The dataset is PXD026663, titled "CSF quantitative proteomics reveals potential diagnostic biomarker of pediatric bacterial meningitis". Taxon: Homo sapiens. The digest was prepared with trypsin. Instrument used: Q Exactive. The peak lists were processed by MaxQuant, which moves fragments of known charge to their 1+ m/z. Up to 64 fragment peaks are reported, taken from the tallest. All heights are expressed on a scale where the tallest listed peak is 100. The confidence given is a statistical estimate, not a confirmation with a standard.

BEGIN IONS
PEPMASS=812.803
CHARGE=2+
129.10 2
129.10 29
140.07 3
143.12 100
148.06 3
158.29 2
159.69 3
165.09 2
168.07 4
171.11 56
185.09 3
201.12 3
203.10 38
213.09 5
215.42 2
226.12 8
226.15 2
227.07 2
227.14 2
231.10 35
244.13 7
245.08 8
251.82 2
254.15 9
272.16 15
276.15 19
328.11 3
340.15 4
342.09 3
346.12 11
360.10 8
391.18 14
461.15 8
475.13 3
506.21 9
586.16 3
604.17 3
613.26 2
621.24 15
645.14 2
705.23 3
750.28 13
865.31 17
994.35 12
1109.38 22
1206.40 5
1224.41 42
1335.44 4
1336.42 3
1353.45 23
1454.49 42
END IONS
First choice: AVTEDDEDEDDDKE [firm]
Modified residues: none; Molecular formula: C62H93N15O36; Calculated monoisotopic mass: 1623.5908 Da; Explained intensity: 86%; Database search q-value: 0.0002; From protein: Testican-1 (SPOCK1, Q08629); Protein positions: 419-432
Identified fragments:
148.06	y1+
276.15	y2+
391.18	y3+
506.21	y4+
621.24	y5+
750.28	y6+
865.31	y7+
994.35	y8+
1109.38	y9+
1224.41	y10+
1353.45	y11+
1454.49	y12+
171.11	b2+
272.16	b3+
1206.40	y10-H2O+
1335.44	y11-H2O+
1336.42	y11-NH3+
254.15	b3-H2O+
143.12	a2+
201.12	internal-VT
203.10	internal-TE-CO
213.09	internal-TE-H2O
227.07	internal-ED-H2O
231.10	internal-TE
244.13	internal-DK
245.08	internal-ED
328.11	internal-TED-H2O
342.09	internal-EDD-H2O
346.12	internal-TED
360.10	internal-EDD
475.13	internal-DDED